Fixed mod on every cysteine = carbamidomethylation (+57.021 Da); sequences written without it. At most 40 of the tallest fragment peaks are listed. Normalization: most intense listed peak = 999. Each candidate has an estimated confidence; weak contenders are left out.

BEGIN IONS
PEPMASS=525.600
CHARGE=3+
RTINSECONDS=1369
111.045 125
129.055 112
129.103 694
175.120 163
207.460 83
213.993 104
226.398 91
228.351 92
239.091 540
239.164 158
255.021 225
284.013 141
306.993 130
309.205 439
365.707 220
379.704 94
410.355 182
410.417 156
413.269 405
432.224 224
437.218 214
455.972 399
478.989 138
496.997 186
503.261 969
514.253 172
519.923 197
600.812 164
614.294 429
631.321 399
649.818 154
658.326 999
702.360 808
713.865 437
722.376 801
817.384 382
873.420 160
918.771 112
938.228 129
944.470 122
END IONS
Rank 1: MKDRQVDAQAQER
How sure: very high
Modified residues: none | Formula: C62H107N23O23S | Calculated mass: 1573.7631 Da | Bond coverage: 9 of 12 | Protein match: Zinc finger protein 488 (ZNF488, Q96MN9) | Protein positions: 108-120 | Observed mass: 1573.778 Da | Residues the ladder does not order: R4-V6, Q11-E12
Labelled peaks: 175.120 -> y(1) +R | 432.224 -> y(3) +QE | 503.261 -> y(4) +A | 631.321 -> y(5) +Q | 702.360 -> y(6) +A | 817.384 -> y(7) +D | 600.812 -> y(10)++ +RQV | 658.326 -> y(11)++ +D | 722.376 -> y(12)++ +K | 379.704 -> b(6)++ | 437.218 -> b(7)++ +D | 944.470 -> b(8) +A | 614.294 -> y(5)-NH3 | 649.818 -> y(11)-NH3++ | 713.865 -> y(12)-NH3++ | 514.253 -> b(4)-NH3 | 519.923 -> prec-NH3+++

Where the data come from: The material is from Homo sapiens. Digestion enzyme: trypsin. Fragmentation was carried out by HCD.